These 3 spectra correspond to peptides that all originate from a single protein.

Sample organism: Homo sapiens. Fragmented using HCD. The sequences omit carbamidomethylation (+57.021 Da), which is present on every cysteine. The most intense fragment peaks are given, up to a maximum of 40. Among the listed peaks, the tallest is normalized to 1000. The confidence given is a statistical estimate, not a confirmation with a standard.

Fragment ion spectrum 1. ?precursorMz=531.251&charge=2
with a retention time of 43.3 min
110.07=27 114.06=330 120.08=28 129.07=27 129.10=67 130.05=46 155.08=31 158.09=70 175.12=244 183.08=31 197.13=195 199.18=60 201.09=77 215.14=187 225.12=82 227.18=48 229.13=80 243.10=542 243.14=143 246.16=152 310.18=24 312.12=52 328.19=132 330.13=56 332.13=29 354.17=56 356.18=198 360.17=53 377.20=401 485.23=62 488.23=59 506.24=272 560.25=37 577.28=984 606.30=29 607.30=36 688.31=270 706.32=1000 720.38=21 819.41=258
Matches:
1) [Acetyl]-AEIEAEMAR - 0.99
Assigned peaks:
  175.12 y1
  246.16 y2
  377.20 y3
  506.24 y4
  577.28 y5
  706.32 y6
  819.41 y7
  114.06 b1
  243.10 b2
  356.18 b3
  485.23 b4
  158.09 y1-NH3
  229.13 y2-NH3
  360.17 y3-NH3
  488.23 y4-H2O
  560.25 y5-NH3
  688.31 y6-H2O
  328.19 a3
  183.08 int. EA-H2O
  201.09 int. EA
  215.14 int. EI-CO
  225.12 int. EI-H2O
  243.14 int. EI
  312.12 int. EAE-H2O
  330.13 int. EAE
  332.13 int. AEM

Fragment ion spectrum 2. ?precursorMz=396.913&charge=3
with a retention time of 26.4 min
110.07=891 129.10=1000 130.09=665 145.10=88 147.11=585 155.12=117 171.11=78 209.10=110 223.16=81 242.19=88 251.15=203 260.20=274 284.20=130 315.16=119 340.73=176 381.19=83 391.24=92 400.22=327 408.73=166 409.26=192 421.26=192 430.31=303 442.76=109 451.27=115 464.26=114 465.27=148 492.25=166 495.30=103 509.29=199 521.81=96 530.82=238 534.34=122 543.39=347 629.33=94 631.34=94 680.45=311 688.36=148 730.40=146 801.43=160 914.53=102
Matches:
1) KATAHHLGLLK - 0.99
Assigned peaks:
  147.11 y1
  260.20 y2
  430.31 y4
  543.39 y5
  680.45 y6
  340.73 y6^2+
  409.26 y7^2+
  495.30 y9^2+
  530.82 y10^2+
  509.29 b5
  408.73 b8^2+
  465.27 b9^2+
  521.81 b10^2+
  129.10 y1-H2O
  130.09 y1-NH3
  242.19 y2-H2O
  492.25 b5-NH3
  315.16 b6-NH3^2+
  400.22 b8-NH3^2+
  391.24 p-NH3^3+
  171.11 int. LG
  209.10 int. AH
  223.16 int. HL-CO
  251.15 int. HL
  284.20 int. LGL
  381.19 int. ATAH
  421.26 int. HLGL
  110.07 Imm-H

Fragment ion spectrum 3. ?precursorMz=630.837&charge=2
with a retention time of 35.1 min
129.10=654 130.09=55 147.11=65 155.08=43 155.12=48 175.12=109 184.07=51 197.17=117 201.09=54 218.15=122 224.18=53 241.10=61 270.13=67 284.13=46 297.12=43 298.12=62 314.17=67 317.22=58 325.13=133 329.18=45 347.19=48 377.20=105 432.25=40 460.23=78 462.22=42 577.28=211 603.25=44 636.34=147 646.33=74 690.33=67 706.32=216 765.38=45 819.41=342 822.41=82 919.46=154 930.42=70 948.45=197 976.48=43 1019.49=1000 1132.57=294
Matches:
1) KIAEIEAEMAR - 0.99
Assigned peaks:
  175.12 y1
  377.20 y3
  577.28 y5
  706.32 y6
  819.41 y7
  948.45 y8
  1019.49 y9
  1132.57 y10
  224.18 b2-H2O
  201.09 int. AE
  314.17 int. IAE

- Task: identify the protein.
  Developmentally-regulated GTP-binding protein 1 (DRG1, Q9Y295).

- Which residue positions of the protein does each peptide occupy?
  KIAEIEAEMAR (7-17), AEIEAEMAR (9-17), KATAHHLGLLK (22-32).

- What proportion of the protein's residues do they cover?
  Out of 367 residues, 22; that is 6%.